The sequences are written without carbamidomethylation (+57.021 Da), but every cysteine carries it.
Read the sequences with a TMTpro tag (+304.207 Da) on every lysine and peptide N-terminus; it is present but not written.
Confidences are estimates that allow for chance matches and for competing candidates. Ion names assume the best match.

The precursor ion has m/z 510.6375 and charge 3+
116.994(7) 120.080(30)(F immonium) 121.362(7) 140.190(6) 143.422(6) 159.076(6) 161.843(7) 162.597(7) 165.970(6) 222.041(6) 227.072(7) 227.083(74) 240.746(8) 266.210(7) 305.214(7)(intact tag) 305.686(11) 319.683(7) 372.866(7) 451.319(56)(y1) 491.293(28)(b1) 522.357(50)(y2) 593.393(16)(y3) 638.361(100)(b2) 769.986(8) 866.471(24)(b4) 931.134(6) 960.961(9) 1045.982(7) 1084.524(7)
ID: WFIDAAAK (0.99)
Mods: only the fixed ones | Chemical formula: C61[13C]14H114N12[15N]4O17 | Precursor mass error: +0.5 ppm | Matched intensity: 59% | Bond coverage: 6 of 7 | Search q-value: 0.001 | Precursor neutral mass: 1528.891 Da

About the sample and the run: The digesting enzyme was trypsin. MS instrument: Orbitrap Exploris 480. The peak lists were processed by MaxQuant, which moves fragments of known charge to their 1+ m/z.